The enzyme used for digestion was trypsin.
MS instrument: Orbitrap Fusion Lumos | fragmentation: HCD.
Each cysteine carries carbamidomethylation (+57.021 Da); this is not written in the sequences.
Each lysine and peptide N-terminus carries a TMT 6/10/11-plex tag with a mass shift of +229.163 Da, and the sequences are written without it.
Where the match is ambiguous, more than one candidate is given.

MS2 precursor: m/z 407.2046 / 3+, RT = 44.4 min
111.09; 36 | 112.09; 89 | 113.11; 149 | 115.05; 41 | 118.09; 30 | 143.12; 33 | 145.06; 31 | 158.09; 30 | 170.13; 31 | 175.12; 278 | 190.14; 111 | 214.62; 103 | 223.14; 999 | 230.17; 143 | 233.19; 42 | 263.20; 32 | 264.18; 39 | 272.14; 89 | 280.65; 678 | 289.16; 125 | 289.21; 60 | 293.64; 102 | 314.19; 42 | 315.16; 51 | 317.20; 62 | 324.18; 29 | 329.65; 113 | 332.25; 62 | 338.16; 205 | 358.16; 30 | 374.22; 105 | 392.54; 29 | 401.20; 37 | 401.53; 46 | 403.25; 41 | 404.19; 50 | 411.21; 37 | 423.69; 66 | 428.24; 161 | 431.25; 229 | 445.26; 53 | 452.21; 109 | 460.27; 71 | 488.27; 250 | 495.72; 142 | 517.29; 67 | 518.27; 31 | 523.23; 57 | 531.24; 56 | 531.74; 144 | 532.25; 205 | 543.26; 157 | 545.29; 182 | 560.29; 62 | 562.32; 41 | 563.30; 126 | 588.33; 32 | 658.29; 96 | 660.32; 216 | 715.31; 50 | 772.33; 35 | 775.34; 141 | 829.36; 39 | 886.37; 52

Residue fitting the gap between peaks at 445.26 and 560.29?
The interval measures 115.03 and matches aspartate (D), residue mass 115.03.

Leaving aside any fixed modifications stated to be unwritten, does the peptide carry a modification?
Yes, modified as follows: deamidation on N6.

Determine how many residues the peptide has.
It contains 10 residues.

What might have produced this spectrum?
SGGGGN(deam)DNRR 0.99

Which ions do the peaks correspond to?
112.09 -> imm R-NH3, 115.05 -> int. GG, 158.09 -> y1-NH3, 175.12 -> y1, 214.62 -> y3-NH3(2+), 223.14 -> y3(2+), 230.17 -> tag ion, 272.14 -> y4-NH3(2+), 280.65 -> y4(2+), 314.19 -> y2-NH3, 317.20 -> b1, 329.65 -> y5-NH3(2+), 338.16 -> y5(2+), 358.16 -> y6-NH3(2+), 374.22 -> b2, 401.20 -> precursor-H2O(3+), 401.53 -> precursor-H2O(3+)+i, 403.25 -> a3, 423.69 -> y8(2+), 428.24 -> y3-NH3, 431.25 -> b3, 445.26 -> y3, 452.21 -> y9(2+), 460.27 -> a4, 488.27 -> b4, 517.29 -> a5, 543.26 -> y4-NH3, 545.29 -> b5, 560.29 -> y4, 658.29 -> y5-NH3, 660.32 -> b6, 715.31 -> y6-NH3, 772.33 -> y7-NH3, 775.34 -> b7, 829.36 -> y8-NH3, 886.37 -> y9-NH3

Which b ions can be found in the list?
b1, b2, b3, b4, b5, b6 and b7.

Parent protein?
RNA-binding region RNP-1 (Synpcc7942_0790, Q31Q47), residues 94 to 103; it is shared, with other genes numbering 1.

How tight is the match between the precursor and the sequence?
That is an error of +1.3 ppm, since the calculated m/z is 407.2041.